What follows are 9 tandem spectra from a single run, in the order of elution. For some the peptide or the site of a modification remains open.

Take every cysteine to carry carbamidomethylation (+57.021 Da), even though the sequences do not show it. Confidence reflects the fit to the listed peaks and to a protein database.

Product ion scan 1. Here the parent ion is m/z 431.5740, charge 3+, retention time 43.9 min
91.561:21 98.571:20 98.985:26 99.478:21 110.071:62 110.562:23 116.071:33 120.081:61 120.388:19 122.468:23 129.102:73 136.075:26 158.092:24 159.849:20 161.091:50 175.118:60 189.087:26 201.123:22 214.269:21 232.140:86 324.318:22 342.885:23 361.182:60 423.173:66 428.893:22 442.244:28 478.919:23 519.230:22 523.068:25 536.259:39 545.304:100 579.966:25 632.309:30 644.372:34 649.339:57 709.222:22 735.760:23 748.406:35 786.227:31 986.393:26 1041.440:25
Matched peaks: 175.118 -> y1 +R | 232.140 -> y2 +G | 361.182 -> y3 +E | 545.304 -> y5 +LA | 644.372 -> y6 +V | 423.173 -> b4 | 536.259 -> b5 +I | 649.339 -> b6 +I | 748.406 -> b7 +V | 158.092 -> y1-NH3 | 519.230 -> b5-NH3 | 632.309 -> b6-NH3 | 110.071 -> imm(H)
Matches:
1. NGNHIIVLAEGR | almost certain

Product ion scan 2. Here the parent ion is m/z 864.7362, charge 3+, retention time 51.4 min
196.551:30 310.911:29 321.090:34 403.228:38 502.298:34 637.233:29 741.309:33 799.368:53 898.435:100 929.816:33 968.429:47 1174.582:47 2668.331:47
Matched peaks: 403.228 -> y4 | 502.298 -> y5 +V | 799.368 -> b7 | 898.435 -> b8 +V | 1174.582 -> b10 +IY
Matches:
1. TSRPENNVIYNCNEDFHVGQAK | about even

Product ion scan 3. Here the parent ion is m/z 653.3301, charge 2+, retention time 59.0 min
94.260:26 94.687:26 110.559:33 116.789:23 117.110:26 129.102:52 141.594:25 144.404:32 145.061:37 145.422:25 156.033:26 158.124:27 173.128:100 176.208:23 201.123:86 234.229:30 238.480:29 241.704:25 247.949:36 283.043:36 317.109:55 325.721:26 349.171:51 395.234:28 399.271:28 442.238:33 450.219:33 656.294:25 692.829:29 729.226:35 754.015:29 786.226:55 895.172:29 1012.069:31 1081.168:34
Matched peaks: 349.171 -> y3 +SDK | 450.219 -> y4 +T | 145.061 -> b2 +SG | 317.109 -> b4 +GD | 129.102 -> y1-H2O
Matches:
1. SGGDIDIVVTSDK | highly likely

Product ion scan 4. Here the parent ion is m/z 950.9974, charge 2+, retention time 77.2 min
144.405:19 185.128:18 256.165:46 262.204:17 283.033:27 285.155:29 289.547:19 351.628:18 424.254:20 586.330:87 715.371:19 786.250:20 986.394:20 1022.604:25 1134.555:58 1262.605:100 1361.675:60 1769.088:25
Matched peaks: 586.330 -> y5 | 715.371 -> y6 +E | 1134.555 -> y10 | 1262.605 -> y12 +GA | 1361.675 -> y13 +V | 185.128 -> b2 +LA | 256.165 -> b3 +A | 285.155 -> int. AVN
Matches:
1. LAAVNAVGAGQFSEPTNVR | highly likely

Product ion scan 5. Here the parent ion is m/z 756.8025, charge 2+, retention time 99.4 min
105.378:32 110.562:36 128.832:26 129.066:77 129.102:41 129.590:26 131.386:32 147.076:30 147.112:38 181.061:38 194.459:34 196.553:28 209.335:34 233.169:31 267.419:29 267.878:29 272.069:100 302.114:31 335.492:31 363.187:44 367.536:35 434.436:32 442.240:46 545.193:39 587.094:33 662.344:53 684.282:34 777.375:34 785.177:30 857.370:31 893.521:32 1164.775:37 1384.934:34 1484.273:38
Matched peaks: 147.112 -> y1 +K | 363.187 -> y3 +TD | 662.344 -> y5 +WI | 777.375 -> y6 +D | 129.102 -> y1-H2O | 272.069 -> b2-H2O
Matches:
1. ECEDAMDWITDK | highly likely

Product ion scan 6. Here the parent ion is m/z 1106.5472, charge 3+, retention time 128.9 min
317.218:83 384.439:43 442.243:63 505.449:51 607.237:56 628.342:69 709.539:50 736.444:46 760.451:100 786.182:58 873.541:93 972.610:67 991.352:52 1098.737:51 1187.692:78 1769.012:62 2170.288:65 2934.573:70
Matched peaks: 317.218 -> y3 +VAK | 760.451 -> y8 | 873.541 -> y9 +L | 972.610 -> y10 +V | 1187.692 -> y12 +SQ
Matches:
1. ANQSIQMACQNLVDPACTQSQVLSAATIVAK | about even

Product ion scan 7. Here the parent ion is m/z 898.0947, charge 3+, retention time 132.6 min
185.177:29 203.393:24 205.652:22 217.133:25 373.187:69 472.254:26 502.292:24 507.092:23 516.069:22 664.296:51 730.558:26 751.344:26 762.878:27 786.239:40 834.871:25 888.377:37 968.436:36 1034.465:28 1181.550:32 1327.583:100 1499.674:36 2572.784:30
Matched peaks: 888.377 -> y7 | 1327.583 -> y11 | 664.296 -> y11^2 | 1499.674 -> y13 +TA | 968.436 -> y16^2 +YSW | 834.871 -> y14-NH3^2 | 373.187 -> int. PFQ | 472.254 -> int. PFQV
Matches:
1. IATPFQVYSWTAPQVDHAMDCVR | about even

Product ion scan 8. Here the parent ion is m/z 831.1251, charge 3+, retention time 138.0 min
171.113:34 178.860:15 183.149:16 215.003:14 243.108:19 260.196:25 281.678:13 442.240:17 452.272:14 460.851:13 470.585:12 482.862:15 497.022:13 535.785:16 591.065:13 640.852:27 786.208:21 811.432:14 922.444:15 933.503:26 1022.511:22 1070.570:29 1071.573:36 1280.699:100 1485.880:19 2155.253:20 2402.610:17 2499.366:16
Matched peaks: 260.196 -> y2 +IK | 933.503 -> y8 | 1070.570 -> y9 +H | 535.785 -> y9^2 | 1280.699 -> y11 +PL | 640.852 -> y11^2 | 811.432 -> b9 | 171.113 -> a2 | 243.108 -> int. NGA | 1071.573 -> y9 iso1
Matches:
1. TPIGSLNGALSTVPLHDLCSVVIK | about even

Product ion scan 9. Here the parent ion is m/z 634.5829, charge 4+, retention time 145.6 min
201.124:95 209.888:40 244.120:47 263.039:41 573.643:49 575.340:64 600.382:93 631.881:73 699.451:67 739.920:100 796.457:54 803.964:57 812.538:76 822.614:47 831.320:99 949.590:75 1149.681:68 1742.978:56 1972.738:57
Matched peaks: 600.382 -> y5 | 699.451 -> y6 +V | 812.538 -> y7 +L | 949.590 -> y8 +H | 1149.681 -> y10 +AE | 575.340 -> y10^2 | 631.881 -> y11^2 +L | 739.920 -> y13^2 +SE | 796.457 -> y14^2 +L | 201.124 -> b2 +LS | 831.320 -> b7
Matches:
1. LSDCPEEILSELAEHLVRPLSK | highly likely

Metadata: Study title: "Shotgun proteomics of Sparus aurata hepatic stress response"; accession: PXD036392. Origin (species): Sparus aurata. Label-free shotgun proteomics of gilthead seabream liver to characterise the hepatic stress response. Three separate trials (overcrowding, repeated net handling with air exposure, and hypoxia) each compared a control group with a challenged group in triplicate tanks, with two fish sampled per tank. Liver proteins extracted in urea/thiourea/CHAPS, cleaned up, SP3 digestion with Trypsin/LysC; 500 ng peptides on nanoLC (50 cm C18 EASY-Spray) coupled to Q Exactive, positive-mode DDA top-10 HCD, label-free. Experimental condition: material: liver; trial: net handling; time: 45 days. Digest: trypsin. Note that the instrument was Q Exactive.